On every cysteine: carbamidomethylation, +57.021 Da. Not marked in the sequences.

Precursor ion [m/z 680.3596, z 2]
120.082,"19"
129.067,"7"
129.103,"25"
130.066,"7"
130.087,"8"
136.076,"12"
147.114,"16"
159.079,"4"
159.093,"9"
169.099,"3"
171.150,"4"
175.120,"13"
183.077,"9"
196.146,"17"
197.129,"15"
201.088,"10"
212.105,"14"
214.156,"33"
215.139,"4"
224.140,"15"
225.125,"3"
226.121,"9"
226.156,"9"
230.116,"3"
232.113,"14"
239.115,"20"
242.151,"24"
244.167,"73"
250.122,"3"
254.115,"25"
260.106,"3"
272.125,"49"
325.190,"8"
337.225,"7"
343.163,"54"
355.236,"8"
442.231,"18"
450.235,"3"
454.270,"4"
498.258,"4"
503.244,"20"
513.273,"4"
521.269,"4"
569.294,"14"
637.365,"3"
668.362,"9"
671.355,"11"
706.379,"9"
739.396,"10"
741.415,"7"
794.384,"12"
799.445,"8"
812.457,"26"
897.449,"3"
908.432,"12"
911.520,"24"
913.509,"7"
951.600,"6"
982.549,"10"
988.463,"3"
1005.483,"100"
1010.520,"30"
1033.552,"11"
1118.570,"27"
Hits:
1) QILPNLCASSTR (prob. 0.99)
PTMs: only the fixed ones; Molecular formula: C56H98N18O19S; Bonds covered: 7 of 11; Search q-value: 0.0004; Neutral mass: 1358.705 Da
Annotated peaks: y1 175.120 | a2 214.156 | b2-H2O 224.140 | b2-NH3 225.125 | b2 242.151 | internal LPN 325.190 | b3-H2O 337.225 | b3 355.236 | y4 450.235 | y9^2+ 503.244 | y5 521.269 | precursor-H2O^2+ 671.355 | y7 794.384 | y8 908.432 | y9-NH3 988.463 | y9 1005.483 | y10 1118.570

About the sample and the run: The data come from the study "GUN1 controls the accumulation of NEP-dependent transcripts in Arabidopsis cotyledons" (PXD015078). This sample is of Arabidopsis thaliana origin. Conditions of this sample: strain: Col-0; genotype: wild type; material: seedlings (cotyledons); treatment: lincomycin; time: 6 days after sowing; extract: soluble protein fraction. Digest: trypsin. Acquisition was done on Q Exactive.